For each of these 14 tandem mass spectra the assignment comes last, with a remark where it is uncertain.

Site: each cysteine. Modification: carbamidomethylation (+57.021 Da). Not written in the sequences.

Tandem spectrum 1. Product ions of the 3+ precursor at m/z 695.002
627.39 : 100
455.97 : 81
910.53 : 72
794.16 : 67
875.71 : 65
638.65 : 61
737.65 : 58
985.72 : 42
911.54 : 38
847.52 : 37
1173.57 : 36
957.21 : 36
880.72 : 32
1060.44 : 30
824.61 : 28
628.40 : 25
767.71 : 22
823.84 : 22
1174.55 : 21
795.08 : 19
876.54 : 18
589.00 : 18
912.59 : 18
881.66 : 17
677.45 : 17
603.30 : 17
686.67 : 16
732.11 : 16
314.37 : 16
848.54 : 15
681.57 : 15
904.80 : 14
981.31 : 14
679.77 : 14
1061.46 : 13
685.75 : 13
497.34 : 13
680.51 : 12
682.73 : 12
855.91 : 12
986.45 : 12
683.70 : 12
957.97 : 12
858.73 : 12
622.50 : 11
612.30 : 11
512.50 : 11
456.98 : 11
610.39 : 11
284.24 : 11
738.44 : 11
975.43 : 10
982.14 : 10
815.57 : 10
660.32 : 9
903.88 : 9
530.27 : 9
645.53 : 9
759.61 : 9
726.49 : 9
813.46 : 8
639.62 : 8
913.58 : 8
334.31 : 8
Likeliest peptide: IGYYIDDGYIPSVPSMHR (low); alternatively IGYYLDDGYIPSVPSMHR (low)
Peak identities under the best match: 314.37 y5++, 334.31 b3, 455.97 y8++, 497.34 b4, 512.50 y9++, 530.27 y4, 610.39 b5, 622.50 y11++, 627.39 y5, 628.40 y5 13C, 638.65 y16+++, 679.77 y12++ or b12++, 726.49 y6, 737.65 y13++, 794.16 y14++, 813.46 y7, 875.71 y15++, 910.53 y8, 911.54 y8 13C, 957.21 y16++, 985.72 y17++, 1060.44 b9, 1061.46 b9 13C, 1173.57 b10, 1174.55 b10 13C

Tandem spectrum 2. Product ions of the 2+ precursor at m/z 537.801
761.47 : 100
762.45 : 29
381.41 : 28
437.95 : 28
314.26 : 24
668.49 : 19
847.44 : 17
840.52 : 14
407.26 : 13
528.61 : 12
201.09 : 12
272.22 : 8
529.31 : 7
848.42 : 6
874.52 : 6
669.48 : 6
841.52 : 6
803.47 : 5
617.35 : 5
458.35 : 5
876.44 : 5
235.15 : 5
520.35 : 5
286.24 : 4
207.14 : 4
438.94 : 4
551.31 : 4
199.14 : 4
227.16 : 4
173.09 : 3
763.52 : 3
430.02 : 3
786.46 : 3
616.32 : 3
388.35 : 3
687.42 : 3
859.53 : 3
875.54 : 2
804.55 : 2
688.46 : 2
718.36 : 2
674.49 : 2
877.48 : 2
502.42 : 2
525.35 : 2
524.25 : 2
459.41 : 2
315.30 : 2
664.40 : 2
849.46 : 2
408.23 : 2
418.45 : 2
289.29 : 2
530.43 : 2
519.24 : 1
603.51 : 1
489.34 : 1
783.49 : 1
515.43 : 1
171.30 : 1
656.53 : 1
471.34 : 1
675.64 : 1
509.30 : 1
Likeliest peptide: AEIPIYVNR (high)
Modifications: none; Calculated monoisotopic mass: 1073.5869 Da; Intensity explained: 59%; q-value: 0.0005; From protein: Transmembrane 9 superfamily member (CGI_10008014, K1P7L5); Residues: 39-47; Protein's organism: Magallana gigas
Peak identities: 173.09 a2, 201.09 b2, 272.22 y2-NH3, 286.24 a3, 314.26 b3, 381.41 y6++, 388.35 y3, 437.95 y7++, 524.25 b5, 528.61 p-H2O++, 551.31 y4, 687.42 b6, 761.47 y6, 762.45 y6 13C, 786.46 b7, 874.52 y7, 875.54 y7 13C

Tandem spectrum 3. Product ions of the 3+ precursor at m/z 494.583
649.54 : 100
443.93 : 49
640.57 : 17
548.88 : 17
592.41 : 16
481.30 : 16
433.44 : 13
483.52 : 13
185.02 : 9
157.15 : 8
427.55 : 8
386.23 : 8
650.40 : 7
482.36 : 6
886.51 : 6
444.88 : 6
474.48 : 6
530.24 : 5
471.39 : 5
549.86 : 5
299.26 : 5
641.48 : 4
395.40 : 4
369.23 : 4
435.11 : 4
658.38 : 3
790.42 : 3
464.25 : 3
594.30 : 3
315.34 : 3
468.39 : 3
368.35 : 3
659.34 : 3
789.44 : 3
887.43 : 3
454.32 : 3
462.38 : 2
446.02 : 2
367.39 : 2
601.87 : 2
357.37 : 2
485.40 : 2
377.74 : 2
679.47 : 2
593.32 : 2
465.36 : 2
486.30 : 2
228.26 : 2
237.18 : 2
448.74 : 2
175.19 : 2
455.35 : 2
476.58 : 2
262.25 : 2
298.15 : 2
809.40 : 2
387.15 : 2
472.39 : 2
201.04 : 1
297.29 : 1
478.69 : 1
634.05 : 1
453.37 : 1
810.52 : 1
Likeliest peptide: AINSLPPMQHMSR (high)
Modifications: none; Calculated monoisotopic mass: 1480.7279 Da; Intensity explained: 68%; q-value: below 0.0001
Peak identities: 185.02 b2, 299.26 b3, 369.23 b4-NH3, 386.23 b4, 387.15 b4 13C, 433.44 y11+++, 443.93 y7++, 481.30 b5-H2O, 483.52 y8-H2O++, 530.24 y4, 548.88 y9++, 592.41 y10++, 640.57 y11-H2O++, 649.54 y11++, 658.38 y5, 789.44 y6, 886.51 y7, 887.43 y7 13C

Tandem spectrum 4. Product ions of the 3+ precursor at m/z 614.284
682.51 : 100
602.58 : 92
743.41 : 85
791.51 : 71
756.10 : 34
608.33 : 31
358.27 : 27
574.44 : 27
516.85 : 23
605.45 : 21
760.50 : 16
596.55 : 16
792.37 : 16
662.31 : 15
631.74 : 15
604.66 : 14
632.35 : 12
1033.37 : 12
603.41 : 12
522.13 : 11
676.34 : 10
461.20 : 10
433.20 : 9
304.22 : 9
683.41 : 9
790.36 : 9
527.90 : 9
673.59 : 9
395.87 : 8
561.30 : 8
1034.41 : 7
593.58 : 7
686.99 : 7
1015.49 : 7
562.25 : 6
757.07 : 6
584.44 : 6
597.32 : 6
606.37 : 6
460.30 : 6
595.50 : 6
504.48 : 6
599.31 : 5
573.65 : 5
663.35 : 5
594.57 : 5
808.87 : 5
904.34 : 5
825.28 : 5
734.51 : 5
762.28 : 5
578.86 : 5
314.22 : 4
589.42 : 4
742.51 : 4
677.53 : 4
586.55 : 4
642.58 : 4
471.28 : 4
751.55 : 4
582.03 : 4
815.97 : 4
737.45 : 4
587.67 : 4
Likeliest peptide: QMAFTDDLEKTQEER (high)
Modifications: none; Calculated monoisotopic mass: 1839.8309 Da; Intensity explained: 46%; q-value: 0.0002
Peak identities: 304.22 y2, 395.87 y6++, 433.20 y3, 461.20 b4-NH3, 516.85 y8++, 574.44 y9++, 608.33 p-H2O+++, 631.74 y10++ or b11-H2O++, 662.31 y5, 663.35 y5 13C, 676.34 b6-H2O, 677.53 b6-H2O 13C, 682.51 y11++, 756.10 y12++, 760.50 b13-H2O++, 790.36 y6, 791.51 y13++, 904.34 b8-H2O, 1033.37 b9-H2O, 1034.41 b9-H2O 13C

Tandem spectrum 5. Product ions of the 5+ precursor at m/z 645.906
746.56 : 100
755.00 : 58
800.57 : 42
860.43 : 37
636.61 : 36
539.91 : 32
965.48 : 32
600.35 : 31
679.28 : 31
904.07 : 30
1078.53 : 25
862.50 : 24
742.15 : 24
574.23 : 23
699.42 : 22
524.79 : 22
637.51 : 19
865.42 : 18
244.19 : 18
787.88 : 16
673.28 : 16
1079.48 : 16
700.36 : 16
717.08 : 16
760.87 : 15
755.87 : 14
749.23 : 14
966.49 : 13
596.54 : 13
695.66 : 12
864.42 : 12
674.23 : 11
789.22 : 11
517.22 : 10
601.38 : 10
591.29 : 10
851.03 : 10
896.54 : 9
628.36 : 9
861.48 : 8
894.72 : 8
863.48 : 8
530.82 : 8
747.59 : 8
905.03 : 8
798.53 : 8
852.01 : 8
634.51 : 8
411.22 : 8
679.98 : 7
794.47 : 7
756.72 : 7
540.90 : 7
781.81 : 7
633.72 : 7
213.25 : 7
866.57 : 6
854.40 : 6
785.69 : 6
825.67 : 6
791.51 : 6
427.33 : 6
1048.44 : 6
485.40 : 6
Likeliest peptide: ADEDHALLVNIADHSHSLTHGSAWMSADPK (fairly high)
Modifications: none; Calculated monoisotopic mass: 3224.4945 Da; Intensity explained: 32%; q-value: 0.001
Peak identities: 244.19 y2, 517.22 y5, 539.91 b10++, 596.54 b11++, 679.28 y19+++, 717.08 y20+++, 755.00 y21+++, 787.88 y22+++, 825.67 y23+++, 860.43 b24+++, 865.42 b8, 866.57 b8 13C, 904.07 b25+++, 1078.53 b10, 1079.48 b10 13C

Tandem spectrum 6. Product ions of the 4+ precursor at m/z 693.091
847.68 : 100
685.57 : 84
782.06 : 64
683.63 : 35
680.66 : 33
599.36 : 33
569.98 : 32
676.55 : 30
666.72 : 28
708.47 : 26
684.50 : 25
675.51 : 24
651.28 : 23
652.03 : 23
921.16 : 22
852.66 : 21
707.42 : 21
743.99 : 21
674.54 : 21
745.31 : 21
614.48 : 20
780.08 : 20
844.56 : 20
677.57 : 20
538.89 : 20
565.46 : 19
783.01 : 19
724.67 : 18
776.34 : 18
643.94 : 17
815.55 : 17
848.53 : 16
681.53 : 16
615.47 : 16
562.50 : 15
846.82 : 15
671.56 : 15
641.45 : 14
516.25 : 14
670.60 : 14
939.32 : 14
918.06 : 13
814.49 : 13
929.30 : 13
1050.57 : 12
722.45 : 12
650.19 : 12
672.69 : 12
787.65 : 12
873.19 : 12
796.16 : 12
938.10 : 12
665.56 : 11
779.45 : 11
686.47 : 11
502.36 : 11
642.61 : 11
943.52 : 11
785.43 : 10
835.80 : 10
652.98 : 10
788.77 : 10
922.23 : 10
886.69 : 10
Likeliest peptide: TLKDVEENFMM(ox)EYPLKDAPVQQK (fairly high); alternatively TLKDVEENFM(ox)MEYPLKDAPVQQK (very low)
Modifications: oxidation on M11; Calculated monoisotopic mass: 2768.3401 Da; Intensity explained: 24%; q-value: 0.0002
Peak identities under the best match: 502.36 y4, 538.89 b9++, 599.36 y5, 643.94 y11++, 708.47 y12++, 782.06 y13++, 785.43 y7, 847.68 y14++, 921.16 y15++, 1050.57 b17++

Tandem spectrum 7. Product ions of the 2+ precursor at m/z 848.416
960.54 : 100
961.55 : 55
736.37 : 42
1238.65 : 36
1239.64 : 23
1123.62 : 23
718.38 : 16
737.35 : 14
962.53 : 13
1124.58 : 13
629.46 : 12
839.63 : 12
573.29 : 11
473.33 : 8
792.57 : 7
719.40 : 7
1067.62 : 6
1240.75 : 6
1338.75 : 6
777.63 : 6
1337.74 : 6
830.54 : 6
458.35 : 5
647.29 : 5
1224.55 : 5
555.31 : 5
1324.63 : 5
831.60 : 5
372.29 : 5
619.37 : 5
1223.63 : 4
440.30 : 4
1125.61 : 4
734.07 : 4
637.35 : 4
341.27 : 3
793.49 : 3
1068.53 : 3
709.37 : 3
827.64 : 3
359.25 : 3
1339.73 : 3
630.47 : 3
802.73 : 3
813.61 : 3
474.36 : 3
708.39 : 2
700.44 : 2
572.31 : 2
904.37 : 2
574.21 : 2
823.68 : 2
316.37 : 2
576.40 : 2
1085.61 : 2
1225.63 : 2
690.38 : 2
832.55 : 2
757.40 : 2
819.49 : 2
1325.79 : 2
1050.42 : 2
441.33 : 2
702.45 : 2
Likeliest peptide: AASEVDYPAYGVTGPAK (high)
Modifications: none; Calculated monoisotopic mass: 1694.8152 Da; Intensity explained: 83%; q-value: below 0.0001
Peak identities: 341.27 b4-H2O, 359.25 b4, 372.29 y4, 440.30 b5-H2O, 458.35 b5, 473.33 y5, 474.36 y5 13C, 555.31 b6-H2O, 572.31 y6, 573.29 b6, 574.21 b6 13C, 629.46 y7, 630.47 y7 13C, 708.39 a7, 718.38 b7-H2O, 719.40 b7-H2O 13C, 734.07 y14++, 736.37 b7, 737.35 b7 13C, 792.57 y8, 793.49 y8 13C, 839.63 p-H2O++, 904.37 b9, 960.54 y10, 961.55 y10 13C, 1067.62 b10, 1068.53 b10 13C, 1123.62 y11, 1124.58 b11, 1125.61 b11 13C, 1223.63 b12, 1238.65 y12, 1239.64 y12 13C, 1324.63 b13, 1325.79 b13 13C, 1337.74 y13, 1338.75 y13 13C

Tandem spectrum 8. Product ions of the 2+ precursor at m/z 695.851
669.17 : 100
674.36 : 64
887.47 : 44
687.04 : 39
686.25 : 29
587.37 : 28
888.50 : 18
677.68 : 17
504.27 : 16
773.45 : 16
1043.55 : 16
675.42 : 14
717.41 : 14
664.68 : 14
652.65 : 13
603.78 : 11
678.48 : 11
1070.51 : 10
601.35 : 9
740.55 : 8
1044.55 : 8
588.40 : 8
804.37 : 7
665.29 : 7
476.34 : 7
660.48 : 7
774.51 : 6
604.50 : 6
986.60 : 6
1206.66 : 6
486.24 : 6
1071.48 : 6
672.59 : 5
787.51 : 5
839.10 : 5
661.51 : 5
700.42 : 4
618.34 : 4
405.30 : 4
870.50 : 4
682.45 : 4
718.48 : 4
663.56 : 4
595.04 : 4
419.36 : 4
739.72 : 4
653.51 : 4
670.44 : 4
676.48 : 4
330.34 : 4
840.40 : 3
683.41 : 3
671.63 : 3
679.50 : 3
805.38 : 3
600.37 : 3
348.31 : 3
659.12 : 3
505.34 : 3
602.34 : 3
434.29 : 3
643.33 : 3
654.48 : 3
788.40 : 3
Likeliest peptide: SPYGVNVSPASNAK (high)
Modifications: none; Calculated monoisotopic mass: 1389.6888 Da; Intensity explained: 58%; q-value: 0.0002
Peak identities: 348.31 b3, 405.30 b4, 419.36 y4, 476.34 a5, 486.24 b5-H2O, 504.27 b5, 505.34 b5 13C, 587.37 y6, 588.40 y6 13C, 600.37 b6-H2O, 601.35 b6-NH3, 602.34 b6-NH3 13C, 603.78 y12++, 618.34 b6, 652.65 y13++, 674.36 y7, 675.42 y7 13C, 687.04 p-H2O++, 700.42 b7-NH3, 717.41 b7, 718.48 b7 13C, 773.45 y8, 774.51 y8 13C, 804.37 b8, 805.38 b8 13C, 870.50 y9-NH3, 887.47 y9, 888.50 y9 13C, 986.60 y10, 1043.55 y11, 1044.55 y11 13C, 1206.66 y12

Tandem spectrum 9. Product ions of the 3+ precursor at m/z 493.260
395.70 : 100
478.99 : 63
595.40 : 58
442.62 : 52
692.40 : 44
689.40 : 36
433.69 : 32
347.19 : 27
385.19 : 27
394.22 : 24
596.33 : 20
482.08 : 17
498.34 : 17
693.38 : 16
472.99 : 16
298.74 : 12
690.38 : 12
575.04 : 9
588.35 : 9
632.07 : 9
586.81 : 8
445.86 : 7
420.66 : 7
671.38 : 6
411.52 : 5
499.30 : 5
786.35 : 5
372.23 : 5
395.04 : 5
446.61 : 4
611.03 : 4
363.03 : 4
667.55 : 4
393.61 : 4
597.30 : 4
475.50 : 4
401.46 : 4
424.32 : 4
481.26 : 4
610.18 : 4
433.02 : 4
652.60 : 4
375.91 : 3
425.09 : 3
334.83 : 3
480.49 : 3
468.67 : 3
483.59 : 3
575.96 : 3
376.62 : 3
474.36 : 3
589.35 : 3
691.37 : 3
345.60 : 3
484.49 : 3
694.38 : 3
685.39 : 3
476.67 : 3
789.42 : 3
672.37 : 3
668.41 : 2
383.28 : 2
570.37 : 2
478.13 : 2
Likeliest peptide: SKKEDTPPPPPER (high)
Modifications: none; Calculated monoisotopic mass: 1476.7573 Da; Intensity explained: 59%; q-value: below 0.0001
Peak identities: 347.19 y6++, 383.28 y3-H2O, 385.19 b7-NH3++ or b7-H2O++, 395.70 y7++, 442.62 b8++, 498.34 y4, 499.30 y4 13C, 570.37 b5-H2O, 588.35 b5, 589.35 b5 13C, 595.40 y5, 596.33 y5 13C, 632.07 y11++, 689.40 b6, 690.38 b6 13C, 692.40 y6, 693.38 y6 13C, 786.35 b7, 789.42 y7

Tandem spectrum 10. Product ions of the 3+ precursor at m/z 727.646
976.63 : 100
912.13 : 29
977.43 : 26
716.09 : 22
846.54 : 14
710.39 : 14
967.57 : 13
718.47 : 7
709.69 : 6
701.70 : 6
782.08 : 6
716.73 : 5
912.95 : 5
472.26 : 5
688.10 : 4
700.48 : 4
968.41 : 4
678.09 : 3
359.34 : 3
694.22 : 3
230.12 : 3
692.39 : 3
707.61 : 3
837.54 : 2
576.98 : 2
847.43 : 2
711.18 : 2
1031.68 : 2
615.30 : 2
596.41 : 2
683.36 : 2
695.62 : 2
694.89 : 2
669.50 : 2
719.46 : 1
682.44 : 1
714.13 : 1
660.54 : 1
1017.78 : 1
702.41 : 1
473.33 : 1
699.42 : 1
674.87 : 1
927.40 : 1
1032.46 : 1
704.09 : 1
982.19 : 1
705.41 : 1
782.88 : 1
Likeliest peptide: TQEMENEQANEEQKSEEK (fairly high)
Modifications: none; Calculated monoisotopic mass: 2179.9175 Da; Intensity explained: 61%; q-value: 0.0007; From protein: Pyrroline-5-carboxylate reductase (CGI_10010949, K1Q0U0); Residues: 275-292; Protein's organism: Magallana gigas
Peak identities: 230.12 b2, 359.34 b3, 472.26 b4-H2O, 473.33 b4-H2O 13C, 694.22 y17+++, 716.09 y12-H2O++ or b6-NH3, 782.08 y13++, 846.54 y14++, 912.13 y15++, 967.57 y16-H2O++, 976.63 y16++

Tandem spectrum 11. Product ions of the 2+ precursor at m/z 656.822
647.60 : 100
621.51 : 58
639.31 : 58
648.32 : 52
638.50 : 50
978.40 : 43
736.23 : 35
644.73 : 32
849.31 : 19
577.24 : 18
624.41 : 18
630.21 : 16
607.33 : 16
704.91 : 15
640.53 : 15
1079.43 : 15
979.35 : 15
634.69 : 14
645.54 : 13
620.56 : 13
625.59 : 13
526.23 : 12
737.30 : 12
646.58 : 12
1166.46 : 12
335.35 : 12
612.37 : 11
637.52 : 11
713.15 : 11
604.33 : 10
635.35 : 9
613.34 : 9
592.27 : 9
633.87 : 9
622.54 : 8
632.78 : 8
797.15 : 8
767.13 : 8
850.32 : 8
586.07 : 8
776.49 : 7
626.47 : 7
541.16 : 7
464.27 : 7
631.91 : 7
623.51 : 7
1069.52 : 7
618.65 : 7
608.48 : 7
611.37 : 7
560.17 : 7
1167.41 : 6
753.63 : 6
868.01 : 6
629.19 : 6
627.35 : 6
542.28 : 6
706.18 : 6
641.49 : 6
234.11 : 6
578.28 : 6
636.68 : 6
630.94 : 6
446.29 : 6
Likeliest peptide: SREYAEIETSK (high)
Modifications: none; Calculated monoisotopic mass: 1311.6307 Da; Intensity explained: 38%; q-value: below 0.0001
Peak identities: 234.11 y2, 446.29 y4-H2O, 464.27 y4, 526.23 y9-H2O++, 560.17 y5-NH3, 577.24 y5, 578.28 y5 13C, 604.33 y10-H2O++, 607.33 b5, 608.48 b5 13C, 647.60 p-H2O++, 706.18 y6, 736.23 b6, 737.30 b6 13C, 849.31 b7, 850.32 b7 13C, 978.40 b8, 979.35 b8 13C, 1069.52 y9, 1079.43 b9, 1166.46 b10, 1167.41 b10 13C

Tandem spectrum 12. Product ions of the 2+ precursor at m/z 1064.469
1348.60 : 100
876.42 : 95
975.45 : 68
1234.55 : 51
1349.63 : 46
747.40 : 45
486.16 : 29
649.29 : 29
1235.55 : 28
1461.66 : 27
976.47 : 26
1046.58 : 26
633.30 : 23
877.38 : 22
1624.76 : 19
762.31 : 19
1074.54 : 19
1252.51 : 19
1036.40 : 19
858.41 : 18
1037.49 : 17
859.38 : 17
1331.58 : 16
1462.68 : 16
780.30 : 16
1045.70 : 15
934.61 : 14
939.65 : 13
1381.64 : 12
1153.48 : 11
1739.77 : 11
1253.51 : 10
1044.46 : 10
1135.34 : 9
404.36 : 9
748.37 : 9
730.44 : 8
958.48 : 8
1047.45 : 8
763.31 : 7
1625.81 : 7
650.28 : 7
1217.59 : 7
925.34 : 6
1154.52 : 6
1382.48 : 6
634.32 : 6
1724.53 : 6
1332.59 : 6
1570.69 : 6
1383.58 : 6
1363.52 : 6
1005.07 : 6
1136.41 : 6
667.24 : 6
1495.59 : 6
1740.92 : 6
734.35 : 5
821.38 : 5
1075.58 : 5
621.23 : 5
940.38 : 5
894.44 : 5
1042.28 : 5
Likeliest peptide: EMGADYINCVVENGGDLGSK (high)
Modifications: only the fixed ones; Calculated monoisotopic mass: 2126.9249 Da; Intensity explained: 82%; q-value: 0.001
Peak identities: 404.36 y4, 486.16 b5-H2O, 633.30 y7, 634.32 y7 13C, 649.29 b6-H2O, 650.28 b6-H2O 13C, 667.24 b6, 747.40 y8, 748.37 y8 13C, 762.31 b7-H2O, 780.30 b7, 858.41 y9-H2O, 876.42 y9, 894.44 b8, 934.61 y18++, 958.48 y10-NH3, 975.45 y10, 976.47 y10 13C, 1036.40 b9-H2O, 1074.54 y11, 1075.58 y11 13C, 1135.34 b10-H2O, 1153.48 b10, 1154.52 b10 13C, 1217.59 y12-NH3, 1234.55 y12, 1235.55 y12 13C, 1252.51 b11, 1253.51 b11 13C, 1331.58 y13-NH3, 1332.59 y13-NH3 13C, 1348.60 y13, 1349.63 y13 13C, 1363.52 b12-H2O, 1381.64 b12, 1382.48 b12 13C, 1461.66 y14, 1462.68 y14 13C, 1495.59 b13, 1624.76 y15, 1625.81 y15 13C, 1724.53 b16, 1739.77 y16, 1740.92 y16 13C

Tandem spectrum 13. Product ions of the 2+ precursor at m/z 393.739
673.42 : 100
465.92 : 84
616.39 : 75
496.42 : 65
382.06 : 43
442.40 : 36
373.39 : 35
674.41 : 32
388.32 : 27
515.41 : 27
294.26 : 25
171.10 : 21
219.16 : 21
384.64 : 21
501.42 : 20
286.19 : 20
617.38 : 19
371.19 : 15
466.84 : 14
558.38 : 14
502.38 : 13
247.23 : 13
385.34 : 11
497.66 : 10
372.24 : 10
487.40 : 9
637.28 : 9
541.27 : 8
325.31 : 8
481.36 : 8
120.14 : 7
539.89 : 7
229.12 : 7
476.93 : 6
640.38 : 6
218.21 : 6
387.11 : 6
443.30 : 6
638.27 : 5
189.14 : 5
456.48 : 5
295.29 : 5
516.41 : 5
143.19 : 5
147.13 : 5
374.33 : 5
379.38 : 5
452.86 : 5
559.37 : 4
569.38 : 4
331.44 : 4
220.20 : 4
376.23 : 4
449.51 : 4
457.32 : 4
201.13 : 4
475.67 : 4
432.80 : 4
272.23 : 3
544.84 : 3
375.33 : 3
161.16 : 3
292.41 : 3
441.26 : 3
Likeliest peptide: LGDLGLAK (high)
Modifications: none; Calculated monoisotopic mass: 785.4647 Da; Intensity explained: 39%; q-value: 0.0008
Peak identities: 143.19 a2, 147.13 y1, 171.10 b2, 201.13 y2-NH3, 218.21 y2, 286.19 b3, 371.19 y4-NH3 or a4, 384.64 p-H2O++, 388.32 y4, 501.42 y5, 569.38 b6, 616.39 y6, 617.38 y6 13C, 640.38 b7, 673.42 y7, 674.41 y7 13C

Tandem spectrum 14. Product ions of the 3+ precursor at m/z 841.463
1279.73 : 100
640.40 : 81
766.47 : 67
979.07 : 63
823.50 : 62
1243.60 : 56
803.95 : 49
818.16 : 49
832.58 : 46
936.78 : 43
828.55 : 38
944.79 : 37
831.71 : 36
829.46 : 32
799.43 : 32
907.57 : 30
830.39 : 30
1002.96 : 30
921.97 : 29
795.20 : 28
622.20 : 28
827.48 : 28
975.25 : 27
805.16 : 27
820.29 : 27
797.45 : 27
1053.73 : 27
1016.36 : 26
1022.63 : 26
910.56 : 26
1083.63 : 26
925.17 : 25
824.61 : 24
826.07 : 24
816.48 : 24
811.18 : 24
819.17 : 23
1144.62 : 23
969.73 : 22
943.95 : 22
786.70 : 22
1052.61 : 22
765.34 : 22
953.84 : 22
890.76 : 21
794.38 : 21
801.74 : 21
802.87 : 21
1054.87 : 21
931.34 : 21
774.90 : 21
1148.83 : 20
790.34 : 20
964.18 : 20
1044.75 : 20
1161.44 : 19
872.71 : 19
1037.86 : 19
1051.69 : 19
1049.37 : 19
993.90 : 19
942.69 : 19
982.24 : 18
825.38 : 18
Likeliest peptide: QLINFVAADDGVPEPEIIIEVLK (fairly high)
Modifications: none; Calculated monoisotopic mass: 2521.3680 Da; Intensity explained: 17%; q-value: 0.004
Peak identities: 640.40 y11++, 827.48 y7, 1053.73 y9, 1054.87 y9 13C, 1144.62 b11, 1243.60 b12, 1279.73 y11

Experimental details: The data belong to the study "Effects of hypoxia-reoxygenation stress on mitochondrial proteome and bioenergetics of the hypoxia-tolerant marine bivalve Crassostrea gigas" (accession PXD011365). Taxonomy: Magallana gigas. The digest was prepared with trypsin. The fragment scans are low resolution (about ±0.5 m/z).